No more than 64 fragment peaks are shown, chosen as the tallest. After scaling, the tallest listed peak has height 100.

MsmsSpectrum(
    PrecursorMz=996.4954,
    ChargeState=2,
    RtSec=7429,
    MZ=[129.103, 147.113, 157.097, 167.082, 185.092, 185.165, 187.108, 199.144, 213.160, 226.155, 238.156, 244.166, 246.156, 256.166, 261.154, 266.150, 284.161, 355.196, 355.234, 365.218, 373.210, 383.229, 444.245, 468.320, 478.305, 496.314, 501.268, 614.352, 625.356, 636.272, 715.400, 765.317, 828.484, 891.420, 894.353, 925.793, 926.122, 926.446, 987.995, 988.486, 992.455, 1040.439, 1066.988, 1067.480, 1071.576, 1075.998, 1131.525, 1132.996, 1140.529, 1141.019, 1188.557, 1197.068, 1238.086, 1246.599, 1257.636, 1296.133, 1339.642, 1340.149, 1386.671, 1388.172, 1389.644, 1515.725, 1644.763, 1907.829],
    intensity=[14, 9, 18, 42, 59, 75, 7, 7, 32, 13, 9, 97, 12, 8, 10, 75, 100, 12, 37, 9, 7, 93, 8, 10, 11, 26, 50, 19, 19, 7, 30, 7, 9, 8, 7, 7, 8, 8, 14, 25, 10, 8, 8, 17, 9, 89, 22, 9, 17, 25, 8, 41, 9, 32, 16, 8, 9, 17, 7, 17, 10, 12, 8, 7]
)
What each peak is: 187.108 b2, 246.156 y2, 444.245 b5, 501.268 b6, 1040.439 y8
Top candidate: SVIGSGPQLLTHYYDDAR
Probability correct: 90%
Could also be: none
PTMs: none | Molecular formula: C88H134N24O29 | Calculated monoisotopic mass: 1990.9749 Da | Precursor error: +0.7 ppm | Matched intensity: 6% | Cleavages seen: 5 of 17 | Protein: Long-chain-fatty-acid--CoA ligase 6 (ACSL6, Q9UKU0) | Protein's organism: Homo sapiens | Precursor neutral mass: 1990.976 Da | Residues whose order the peaks leave open: S1-V2, I3-S5, P7-L10, T11-D16, A17-R18
Probably co-isolated: VIPSVVIEPASNHEEEGENEITIGAEPK (3+, m/z 996.50): 147.113 y1, 213.160 b2, 244.166 y2, 373.210 y3, 496.314 b5, 614.352 y6, 715.400 y7, 828.484 y8, 1257.636 y12, 1386.671 y13, 1515.725 y14, 1644.763 y15

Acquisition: Organism(s): Homo sapiens. Digest: trypsin. Fragmentation: HCD; instrument: Q Exactive HF.